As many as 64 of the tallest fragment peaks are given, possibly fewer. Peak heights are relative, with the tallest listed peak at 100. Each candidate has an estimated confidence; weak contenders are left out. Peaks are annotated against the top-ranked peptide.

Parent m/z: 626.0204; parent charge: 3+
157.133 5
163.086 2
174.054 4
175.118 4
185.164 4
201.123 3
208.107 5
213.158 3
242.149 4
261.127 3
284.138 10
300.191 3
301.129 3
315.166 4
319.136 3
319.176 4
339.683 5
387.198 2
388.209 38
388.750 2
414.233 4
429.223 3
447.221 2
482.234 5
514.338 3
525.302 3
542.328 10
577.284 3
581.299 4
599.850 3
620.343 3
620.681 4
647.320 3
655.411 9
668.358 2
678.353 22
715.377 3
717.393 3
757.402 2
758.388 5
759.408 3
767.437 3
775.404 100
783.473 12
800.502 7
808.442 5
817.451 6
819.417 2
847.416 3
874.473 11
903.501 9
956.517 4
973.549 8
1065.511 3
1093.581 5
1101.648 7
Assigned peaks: y1 = 175.118; y3 = 319.176; y4 = 482.234; y5 = 581.299; y6 = 678.353; y6 2+ = 339.683; y7 = 775.404; y7 2+ = 388.209; y8 = 903.501; y9 = 1093.581; y12 2+ = 717.393; y14 2+ = 817.451; y15 2+ = 874.473; b5 = 542.328; b6 = 655.411; b7 = 783.473; b8 = 973.549; b9 = 1101.648; b10 2+ = 599.850; y7-H2O = 757.402; y7-NH3 = 758.388; y14-H2O 2+ = 808.442; b5-NH3 = 525.302; b8-NH3 = 956.517; p-NH3 3+ = 620.343; internal LV-CO = 185.164; internal SL = 201.123; internal LV = 213.158; internal LQ = 242.149; internal SLV = 300.191; internal NSL = 315.166; internal QW[+3.9949] = 319.136; internal NSLV = 414.233; internal PVYS = 447.221; p-NH3 3+ 13C = 620.681
Proposed peptide: KNSLVLQW[+3.9949]KPPVYSGR
Confidence in the match: 90%
PTMs: oxidation to kynurenine on W8
Theoretical neutral mass: 1875.0367 Da
Error: +1.4 ppm
Share of listed intensity explained: 81%
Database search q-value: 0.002
Source protein: Myomesin-1 (Myom1, Q62234)
Location: 1034-1049
Protein's organism: Mus musculus
Precursor neutral mass: 1875.039 Da
Order not shown by the fragments: S3-L4, S14-G15

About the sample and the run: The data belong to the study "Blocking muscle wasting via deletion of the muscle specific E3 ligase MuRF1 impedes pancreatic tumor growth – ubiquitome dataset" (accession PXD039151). This sample is of Mus musculus origin. Experimental condition: material: tibialis anterior muscle (pooled); extract: diGly (K-ε-GG) ubiquitin remnant peptide enrichment. Proteins were subjected to digestion with trypsin. Fragmentation was carried out by HCD, with Orbitrap Fusion Lumos as the instrument.